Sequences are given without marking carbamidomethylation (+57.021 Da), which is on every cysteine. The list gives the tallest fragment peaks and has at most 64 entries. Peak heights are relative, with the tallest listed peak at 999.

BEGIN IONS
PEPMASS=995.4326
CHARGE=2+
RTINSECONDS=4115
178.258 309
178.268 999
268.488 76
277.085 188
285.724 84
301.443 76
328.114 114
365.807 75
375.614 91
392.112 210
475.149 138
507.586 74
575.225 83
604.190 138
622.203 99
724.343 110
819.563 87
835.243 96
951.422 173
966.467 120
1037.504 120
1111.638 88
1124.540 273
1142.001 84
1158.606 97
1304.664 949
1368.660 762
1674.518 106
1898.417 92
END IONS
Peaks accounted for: y6 at 724.343, y8 +EL at 966.467, y9 +A at 1037.504, y10 +S at 1124.540, y12 +PF at 1368.660, b2 +M[Oxidation]E at 277.085, b3 +D at 392.112, b5 +TE at 622.203, y12-CH4SO at 1304.664, b3-CH4SO at 328.114, b4-H2O at 475.149, b5-H2O at 604.190
Match: M[Oxidation]EDTEPFSAELLSAM[Oxidation]MR
Confidence: 45%
Alternative assignments: M[Oxidation]EDTEPFSAELLSAMM[Oxidation]R - 40%
The site of the modification is ambiguous.
Precursor neutral mass: 1988.851 Da

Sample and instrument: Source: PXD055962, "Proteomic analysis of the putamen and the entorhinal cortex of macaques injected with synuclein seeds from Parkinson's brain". Putamen and entorhinal cortex patches lysed in RIPA; 5 µg protein short SDS-PAGE, in-gel trypsin digestion, peptide extraction; label-free LC-MS/MS on Orbitrap Fusion Lumos. The sample: organism: Papio (baboon). Peptides were produced with trypsin as the protease. Instrument and fragmentation method: Orbitrap Fusion Lumos, HCD.